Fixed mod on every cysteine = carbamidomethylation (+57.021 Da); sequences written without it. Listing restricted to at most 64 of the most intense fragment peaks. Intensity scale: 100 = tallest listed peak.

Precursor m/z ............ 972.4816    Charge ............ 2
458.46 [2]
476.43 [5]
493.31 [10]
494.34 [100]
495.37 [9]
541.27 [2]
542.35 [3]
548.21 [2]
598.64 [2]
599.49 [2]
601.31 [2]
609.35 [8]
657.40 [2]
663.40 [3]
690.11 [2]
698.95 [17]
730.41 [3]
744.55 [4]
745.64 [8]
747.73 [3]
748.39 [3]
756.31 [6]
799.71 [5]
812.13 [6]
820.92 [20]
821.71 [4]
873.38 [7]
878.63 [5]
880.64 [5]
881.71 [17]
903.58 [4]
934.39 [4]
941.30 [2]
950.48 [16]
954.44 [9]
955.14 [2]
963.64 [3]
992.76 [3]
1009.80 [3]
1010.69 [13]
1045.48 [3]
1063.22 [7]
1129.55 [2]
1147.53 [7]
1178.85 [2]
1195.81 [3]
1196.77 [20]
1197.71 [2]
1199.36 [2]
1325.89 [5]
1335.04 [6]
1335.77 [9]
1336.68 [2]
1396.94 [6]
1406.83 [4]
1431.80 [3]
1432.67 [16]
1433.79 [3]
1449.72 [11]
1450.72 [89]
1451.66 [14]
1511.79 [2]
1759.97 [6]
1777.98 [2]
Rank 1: TSDEDAEWEK[Label:13C(6)15N(2)]K[Label:13C(6)15N(2)]DPLVR[Label:13C(6)15N(4)]
Match probability: 99%
Modified residues: a heavy SILAC label on K10, a heavy SILAC label on K11 and a heavy SILAC label on R16; Molecular formula: C64[13C]18H128N14[15N]8O31; Monoisotopic mass: 1942.9483 Da; Precursor error: +0.2 ppm; Backbone bonds with an ion: 12 of 15; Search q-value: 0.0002; Source protein: Pyruvate dehydrogenase E1 component subunit alpha (pdhA, P60089); Residues: 285-300
Annotation: 494.34 = y4+, 609.35 = y5+, 745.64 = y6+, 881.71 = y7+, 1010.69 = y8+, 1196.77 = y9+, 1325.89 = y10+, 663.40 = y10++, 1396.94 = y11+, 698.95 = y11++, 1511.79 = y12+, 820.92 = y13++, 878.63 = y14++, 548.21 = b5+, 748.39 = b7+, 934.39 = b8+, 1335.77 = b11+, 1450.72 = b12+, 1759.97 = b15+, 476.43 = y4-H2O+, 992.76 = y8-H2O+, 1178.85 = y9-H2O+, 601.31 = b6-H2O+, 730.41 = b7-H2O+, 1045.48 = b9-H2O+, 1432.67 = b12-H2O+, 963.64 = precursor-H2O++, 495.37 = y4+ isotope, 1197.71 = y9+ isotope, 1336.68 = b11+ isotope, 1451.66 = b12+ isotope

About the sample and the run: The biological material was derived from Staphylococcus aureus subsp. aureus str. Newman. Sample conditions: strain: Newman; material: cells; medium: chemically defined medium without methionine; treatment: methionine addition after methionine deprivation; dose: 10 mM methionine. Proteins were subjected to digestion with trypsin. Fragment masses are of low resolution, good to about 0.5 m/z.